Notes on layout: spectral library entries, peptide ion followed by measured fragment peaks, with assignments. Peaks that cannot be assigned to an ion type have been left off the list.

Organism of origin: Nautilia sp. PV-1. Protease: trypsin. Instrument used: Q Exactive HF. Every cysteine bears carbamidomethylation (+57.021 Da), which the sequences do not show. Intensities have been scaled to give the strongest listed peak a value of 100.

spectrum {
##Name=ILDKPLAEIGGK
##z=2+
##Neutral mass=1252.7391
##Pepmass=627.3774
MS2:
129.102 <44> (y1-H2O)
147.113 <13> (y1)
199.180 <41> (a2)
244.129 <39> (y3-NH3)
261.155 <12> (y3)
374.238 <13> (y4)
411.222 <10> (internal-PLAE)
784.454 <100> (y8)
912.549 <11> (y9)
1027.576 <31> (y10)
}
Assignment confidence: confident, 99%

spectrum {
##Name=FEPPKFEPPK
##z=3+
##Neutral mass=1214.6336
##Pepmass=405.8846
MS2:
102.055 <3> (Imm-E)
120.081 <100> (Imm-F)
129.102 <23> (y1-H2O)
130.086 <10> (y1-NH3)
147.112 <12> (y1)
226.154 <8> (y2-H2O)
244.165 <15> (y2)
249.123 <51> (a2)
276.169 <3> (internal-KF)
277.118 <11> (b2)
313.847 <7> (y8+++)
323.206 <8> (y3-H2O)
341.217 <42> (y3)
421.741 <20> (y7++)
525.784 <2> (y9-H2O++)
571.323 <3> (a5)
599.315 <17> (b5)
696.369 <8> (internal-PPKFEP)
745.422 <4> (y6)
842.473 <17> (y7)
}
Assignment confidence: confident, 99%

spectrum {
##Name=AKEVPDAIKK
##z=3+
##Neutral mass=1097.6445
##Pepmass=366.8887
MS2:
101.108 <2> (Imm-K)
129.102 <100> (y1-H2O)
130.086 <10> (y1-NH3)
147.113 <17> (y1)
183.113 <17> (b2-NH3)
200.139 <12> (b2)
230.168 <6> (y4++)
275.208 <22> (y2)
284.124 <13> (internal-PDA)
311.171 <5> (b3-H2O)
327.202 <4> (y6-H2O++)
329.182 <9> (b3)
336.207 <18> (y6++)
357.212 <7> (internal-KEV)
361.217 <2> (prec-NH3+++)
388.292 <6> (y3)
397.208 <6> (internal-PDAI)
400.254 <1> (a4)
428.250 <10> (b4)
441.258 <2> (y8-H2O++)
459.329 <12> (y4)
525.304 <2> (b5)
574.356 <12> (y5)
640.332 <2> (b6)
671.406 <19> (y6)
}
Assignment confidence: confident, 99%